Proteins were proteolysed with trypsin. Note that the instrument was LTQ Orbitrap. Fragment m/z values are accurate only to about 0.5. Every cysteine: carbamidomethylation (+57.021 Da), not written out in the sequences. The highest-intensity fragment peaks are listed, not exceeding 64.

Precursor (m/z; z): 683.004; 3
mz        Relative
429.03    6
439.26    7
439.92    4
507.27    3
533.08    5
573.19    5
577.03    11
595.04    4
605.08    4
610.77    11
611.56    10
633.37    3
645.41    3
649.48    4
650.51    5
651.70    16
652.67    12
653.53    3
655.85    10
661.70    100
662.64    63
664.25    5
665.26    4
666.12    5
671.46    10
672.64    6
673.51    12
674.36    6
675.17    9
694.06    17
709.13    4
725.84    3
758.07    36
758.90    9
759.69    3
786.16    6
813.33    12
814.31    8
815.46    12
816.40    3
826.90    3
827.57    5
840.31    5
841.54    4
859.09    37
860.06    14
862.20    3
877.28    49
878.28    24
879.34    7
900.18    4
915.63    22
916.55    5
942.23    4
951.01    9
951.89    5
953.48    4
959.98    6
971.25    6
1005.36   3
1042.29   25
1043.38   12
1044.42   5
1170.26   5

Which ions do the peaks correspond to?
533.08 b5+
610.77 y17+++
645.41 y12++
694.06 y13++
813.33 b16-H2O++
815.46 y15++
859.09 y16++
877.28 y7+
878.28 y7+ iso1
900.18 b9+
915.63 y17++
951.01 b18++
971.25 b10+
1005.36 y8+
1042.29 b11+
1043.38 b11+ iso1

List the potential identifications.
GCLSDKPAAAAKPM[Oxidation]TQQEK
P(correct): 99%
Alternatives: -

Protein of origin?
Phosphate starvation-inducible protein PsiF (C0Q88_04110, A0A2N4TW14, Ralstonia pickettii), residues 68 to 86; number of other genes with the same peptide: 2.

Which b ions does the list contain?
b5, b9, b10, b11 and b18.